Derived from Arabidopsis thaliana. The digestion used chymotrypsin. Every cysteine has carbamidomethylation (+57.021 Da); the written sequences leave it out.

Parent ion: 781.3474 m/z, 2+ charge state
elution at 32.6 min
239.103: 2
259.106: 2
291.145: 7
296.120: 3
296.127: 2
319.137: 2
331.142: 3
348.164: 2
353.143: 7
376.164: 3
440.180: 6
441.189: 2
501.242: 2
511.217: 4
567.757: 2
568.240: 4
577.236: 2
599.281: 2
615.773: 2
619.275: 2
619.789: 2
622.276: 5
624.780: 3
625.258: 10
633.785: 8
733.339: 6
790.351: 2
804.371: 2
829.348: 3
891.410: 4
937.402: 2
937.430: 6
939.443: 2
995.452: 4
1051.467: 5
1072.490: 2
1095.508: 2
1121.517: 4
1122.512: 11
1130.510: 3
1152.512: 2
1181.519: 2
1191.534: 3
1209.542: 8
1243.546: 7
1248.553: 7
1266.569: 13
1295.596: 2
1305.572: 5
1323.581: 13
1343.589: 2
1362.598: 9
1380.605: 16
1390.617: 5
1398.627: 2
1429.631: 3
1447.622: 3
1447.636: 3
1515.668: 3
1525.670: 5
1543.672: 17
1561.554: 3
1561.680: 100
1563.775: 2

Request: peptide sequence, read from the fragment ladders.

The precursor at m/z 781.3474, charge 2+, has a neutral mass of 1560.680 Da.

The y ladder begins at 19.018 (water plus a proton) and is read from the C-terminus:
y2 239.103: +220.085 = maybe G + Y; order not shown
y3 296.127: +57.024 = G
y4 353.143: +57.016 = G
y5 440.180: +87.037 = S
y6 511.217: +71.037 = A
y7 568.240: +57.023 = G
y8 625.258: +57.018 = G
y10 829.348: +204.090 = maybe F + G; order not shown
y12 1072.490: +243.142 = maybe R + S; order not shown
y(n) 1243.546: +171.056 = maybe G + N; order not shown
y(n) 1390.617: +147.071 = F
y(n) 1447.636: +57.019 = G
Last y -> MH+ (whole peptide): 114.05 = a mass that would fit N, or G + G

b series, N-terminal end first, starting from the mass of a proton (1.007):
b(n) 319.137: +318.130 = an unassigned stretch
b(n) 376.164: +57.027 = G
b(n) 577.236: +201.072 = maybe N + S; order not shown
b(n) 733.339: +156.103 = R
b(n) 790.351: +57.012 = G
b(n) 937.430: +147.079 = F
b(n) 1051.467: +114.037 = a mass that would fit N, or G + G
b(n) 1122.512: +71.045 = A
b(n) 1209.542: +87.030 = S
b(n) 1266.569: +57.027 = G
b(n) 1323.581: +57.012 = G
b(n) 1380.605: +57.024 = G
MH+ - H2O - last b ion: 163.07 = Y

b 376.164 plus y 1072.490 differs from the neutral mass plus two protons by 114.04 = a mass that would fit N, or G + G
b 577.236 plus y 1072.490 differs from the neutral mass plus two protons by 87.03 = S

Result: [114.05 Da]GFG[114.04 Da]SRGFGGASGGGY, incomplete where a mass is shown.

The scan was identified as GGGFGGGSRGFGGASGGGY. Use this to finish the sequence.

114.05: GG, 114.043 by calculation
114.04: GG, 114.043 by calculation
Total: 1560.671 Da calculated, 1560.680 Da from the precursor.

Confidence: 99%
Annotated peaks: 239.103 (y2), 296.127 (y3), 353.143 (y4), 440.180 (y5), 511.217 (y6), 568.240 (y7), 625.258 (y8), 829.348 (y10), 1072.490 (y12), 1243.546 (y15), 622.276 (y15++), 1390.617 (y16), 1447.636 (y17), 319.137 (b4), 376.164 (b5), 577.236 (b8), 733.339 (b9), 790.351 (b10), 937.430 (b11), 1051.467 (b13), 1122.512 (b14), 1209.542 (b15), 1266.569 (b16), 633.785 (b16++), 1323.581 (b17), 1380.605 (b18), 1429.631 (y17-H2O), 1191.534 (b15-H2O), 1248.553 (b16-H2O), 624.780 (b16-H2O++), 1305.572 (b17-H2O), 1362.598 (b18-H2O), 291.145 (a4), 348.164 (a5), 1295.596 (a17), 1561.680 (precursor), 259.106 (int GGGS)